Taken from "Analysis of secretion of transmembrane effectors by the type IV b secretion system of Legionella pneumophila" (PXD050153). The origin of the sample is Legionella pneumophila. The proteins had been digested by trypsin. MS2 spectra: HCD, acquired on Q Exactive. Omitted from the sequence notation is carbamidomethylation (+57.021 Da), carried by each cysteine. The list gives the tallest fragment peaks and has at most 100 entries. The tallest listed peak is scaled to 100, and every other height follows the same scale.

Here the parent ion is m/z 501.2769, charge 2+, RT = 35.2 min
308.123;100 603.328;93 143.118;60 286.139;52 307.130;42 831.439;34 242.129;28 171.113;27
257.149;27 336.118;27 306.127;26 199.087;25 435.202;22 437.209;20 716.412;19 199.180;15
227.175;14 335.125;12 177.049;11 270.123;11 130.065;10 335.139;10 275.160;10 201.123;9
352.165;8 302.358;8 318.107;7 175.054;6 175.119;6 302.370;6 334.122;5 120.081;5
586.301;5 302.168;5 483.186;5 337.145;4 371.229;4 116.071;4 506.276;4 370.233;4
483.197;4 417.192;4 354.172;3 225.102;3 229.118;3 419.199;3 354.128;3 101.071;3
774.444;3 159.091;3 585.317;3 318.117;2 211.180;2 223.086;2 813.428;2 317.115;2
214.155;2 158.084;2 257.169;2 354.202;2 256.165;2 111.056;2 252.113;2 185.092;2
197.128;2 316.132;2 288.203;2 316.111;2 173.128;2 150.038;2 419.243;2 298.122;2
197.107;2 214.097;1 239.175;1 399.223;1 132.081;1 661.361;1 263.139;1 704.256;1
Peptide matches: {"GIDLPSMIR": 0.99}
Calculated monoisotopic mass: 1000.5376 Da; Mass error: +1.7 ppm; Explained intensity: 37%; Taxon: Legionella pneumophila; Stretches of unproven order: G1-I2
Peak labels: y1 at 175.119 | y2 at 288.203 | y3 at 419.243 | y4 at 506.276 | y5 at 603.328 | y5 2+ at 302.168 | y6 at 716.412 | y7 at 831.439 | b2 at 171.113 | b3 at 286.139 | b4 at 399.223 | y5-H2O at 585.317 | y5-NH3 at 586.301 | y7-H2O at 813.428 | a2 at 143.118 | a4 at 371.229 | int(PSM-H2O) at 298.122 | int(PSM) at 316.132